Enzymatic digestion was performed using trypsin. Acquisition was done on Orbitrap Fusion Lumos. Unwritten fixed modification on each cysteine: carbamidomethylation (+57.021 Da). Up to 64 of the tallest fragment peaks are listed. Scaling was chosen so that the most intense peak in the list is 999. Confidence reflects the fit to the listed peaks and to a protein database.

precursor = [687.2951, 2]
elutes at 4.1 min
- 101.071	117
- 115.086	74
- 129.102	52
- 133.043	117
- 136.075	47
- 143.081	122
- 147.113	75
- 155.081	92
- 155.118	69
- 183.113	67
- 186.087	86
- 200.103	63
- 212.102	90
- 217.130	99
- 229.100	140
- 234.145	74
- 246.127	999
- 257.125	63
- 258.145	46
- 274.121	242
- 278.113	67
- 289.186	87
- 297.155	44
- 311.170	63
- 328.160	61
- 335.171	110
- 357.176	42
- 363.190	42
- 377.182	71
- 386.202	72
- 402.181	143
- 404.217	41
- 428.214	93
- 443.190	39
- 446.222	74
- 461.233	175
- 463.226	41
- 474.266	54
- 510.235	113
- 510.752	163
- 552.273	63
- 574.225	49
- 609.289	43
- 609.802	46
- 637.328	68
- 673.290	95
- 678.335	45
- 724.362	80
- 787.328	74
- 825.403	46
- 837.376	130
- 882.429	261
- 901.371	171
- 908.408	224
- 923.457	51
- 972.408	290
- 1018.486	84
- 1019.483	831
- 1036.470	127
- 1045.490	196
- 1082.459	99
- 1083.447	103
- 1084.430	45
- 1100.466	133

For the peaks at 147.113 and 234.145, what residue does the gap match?
The two peaks differ by 87.032; this matches serine (S), residue mass 87.032.

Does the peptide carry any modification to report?
Yes. Mods: oxidation on M8.

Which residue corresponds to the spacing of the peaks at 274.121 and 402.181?
The residue mass of glutamine (Q) is 128.059, which matches the gap of 128.060.

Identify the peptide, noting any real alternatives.
CLQANNYM[+15.9949]ESK
Reliability: confident

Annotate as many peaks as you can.
147.113 [y1], 234.145 [y2], 363.190 [y3], 673.290 [y5], 787.328 [y6], 901.371 [y7], 972.408 [y8], 1100.466 [y9], 274.121 [b2], 402.181 [b3], 129.102 [y1-H2O], 446.222 [y4-CH4SO], 609.289 [y5-CH4SO], 837.376 [y7-CH4SO], 908.408 [y8-CH4SO], 1036.470 [y9-CH4SO], 1082.459 [y9-H2O], 1083.447 [y9-NH3], 133.043 [a1], 246.127 [a2], 101.071 [imm(Q)], 136.075 [imm(Y)]

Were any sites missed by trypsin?
No site was missed.

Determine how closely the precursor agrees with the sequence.
Calculated m/z: 687.2948; error: +0.4 ppm.

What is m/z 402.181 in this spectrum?
m/z 402.181 is identified as b3, representing the first 3 residues (CLQ), charge 1+.

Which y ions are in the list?
y1, y2, y3, y5, y6, y7, y8 and y9.